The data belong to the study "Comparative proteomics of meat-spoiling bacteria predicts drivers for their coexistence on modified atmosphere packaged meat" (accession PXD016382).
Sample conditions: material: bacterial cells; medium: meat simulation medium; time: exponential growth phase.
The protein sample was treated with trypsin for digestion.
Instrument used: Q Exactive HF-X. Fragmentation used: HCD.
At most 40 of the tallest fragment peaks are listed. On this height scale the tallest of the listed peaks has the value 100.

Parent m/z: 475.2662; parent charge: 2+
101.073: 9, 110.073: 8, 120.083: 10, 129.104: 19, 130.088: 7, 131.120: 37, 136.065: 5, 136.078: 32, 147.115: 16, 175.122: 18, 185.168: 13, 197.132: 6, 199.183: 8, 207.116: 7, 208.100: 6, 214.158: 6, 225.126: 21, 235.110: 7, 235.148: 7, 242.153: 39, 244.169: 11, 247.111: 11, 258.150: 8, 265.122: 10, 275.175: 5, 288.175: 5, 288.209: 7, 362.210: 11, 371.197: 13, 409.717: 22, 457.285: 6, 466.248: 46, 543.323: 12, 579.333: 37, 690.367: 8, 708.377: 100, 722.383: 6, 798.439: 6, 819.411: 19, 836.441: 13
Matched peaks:
imm Q 101.07
imm F 120.08
y1 175.12
int(SF-CO) 207.12
a2 214.16
b2-NH3 225.13
int(SF) 235.11
b2 242.15
int(IGS) 258.15
b3 371.20
y7-H2O 2+ 409.72
y4 466.25
y5 579.33
y6-H2O 690.37
y6 708.38
y7-NH3 819.41
y7 836.44
Candidate peptides:
1. LQEIGSFR, probability 99%
Monoisotopic mass: 948.5029 Da; Precursor error: +15.7 ppm; Matched intensity: 60%; Backbone bonds with an ion: 5 of 7; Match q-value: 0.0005; From protein: Small ribosomal subunit protein uS13 (rpsM, A0A1D2JVK1); Position in protein: 80-87; Taxon: Brochothrix thermosphacta; Observed mass: 948.518 Da